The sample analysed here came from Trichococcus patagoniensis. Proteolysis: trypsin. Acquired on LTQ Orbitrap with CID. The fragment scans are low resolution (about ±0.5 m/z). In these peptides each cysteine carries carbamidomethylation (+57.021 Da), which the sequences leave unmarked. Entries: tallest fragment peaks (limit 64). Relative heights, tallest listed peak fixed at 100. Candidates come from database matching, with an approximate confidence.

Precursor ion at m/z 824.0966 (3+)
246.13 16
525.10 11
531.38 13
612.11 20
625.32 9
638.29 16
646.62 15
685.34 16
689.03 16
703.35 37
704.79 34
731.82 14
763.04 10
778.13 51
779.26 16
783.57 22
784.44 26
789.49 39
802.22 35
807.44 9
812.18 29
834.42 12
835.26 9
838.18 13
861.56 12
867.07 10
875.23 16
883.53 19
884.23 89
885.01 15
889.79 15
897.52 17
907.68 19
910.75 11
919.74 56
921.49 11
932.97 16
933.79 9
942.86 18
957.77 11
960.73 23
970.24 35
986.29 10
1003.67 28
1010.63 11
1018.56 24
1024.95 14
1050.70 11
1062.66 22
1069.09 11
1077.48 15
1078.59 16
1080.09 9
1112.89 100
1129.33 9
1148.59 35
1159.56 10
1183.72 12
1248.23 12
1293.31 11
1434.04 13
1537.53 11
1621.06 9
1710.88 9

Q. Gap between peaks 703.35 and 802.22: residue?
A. Observed difference: 98.87. Matching residue: valine (V). Residue mass: 99.07.

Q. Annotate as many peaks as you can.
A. y2 = 246.13, y5 = 531.38, y7 = 703.35, y8 = 802.22, y10 = 1062.66, y14++ = 731.82, b13++ = 704.79, b14++ = 778.13, b16++ = 884.23, b18++ = 970.24, b20++ = 1077.48, b21++ = 1112.89, b22++ = 1148.59, y7-H2O = 685.34, y8-H2O = 784.44, y9-H2O = 897.52, y19-H2O++ = 1003.67, b12-H2O++ = 638.29, y17++ or b17++ = 919.74

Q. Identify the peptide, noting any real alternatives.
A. M[Oxidation]SVLNAFKTGDLDFLVATDVAAR
Conf.: 99%